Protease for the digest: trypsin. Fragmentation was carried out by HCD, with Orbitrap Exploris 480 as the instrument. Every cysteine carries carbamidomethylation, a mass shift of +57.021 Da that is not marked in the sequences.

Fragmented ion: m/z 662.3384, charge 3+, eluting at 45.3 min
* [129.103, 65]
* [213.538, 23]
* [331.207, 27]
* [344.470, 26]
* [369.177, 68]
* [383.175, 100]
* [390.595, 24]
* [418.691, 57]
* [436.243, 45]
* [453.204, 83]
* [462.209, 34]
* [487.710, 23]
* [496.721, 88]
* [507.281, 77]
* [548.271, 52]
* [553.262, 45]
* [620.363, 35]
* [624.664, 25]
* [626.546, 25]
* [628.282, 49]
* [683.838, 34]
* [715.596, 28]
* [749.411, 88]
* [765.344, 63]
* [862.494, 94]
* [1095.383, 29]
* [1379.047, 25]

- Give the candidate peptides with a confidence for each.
  [Gln->pyro-Glu]-QGMKAEHASSLLELASTTK (confidence 99%)

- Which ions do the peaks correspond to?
  y1-H2O	129.103
b7²⁺	383.175
b8²⁺	418.691
y4	436.243
b9-H2O²⁺	453.204
b9²⁺	462.209
b10-H2O²⁺	496.721
y5	507.281
b11-H2O²⁺	553.262
y6	620.363
b6	628.282
y7	749.411
b7	765.344
y8	862.494

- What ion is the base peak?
  The m/z 383.175 peak is b7²⁺, meaning the first 7 residues (QGMKAEH), charge 2+.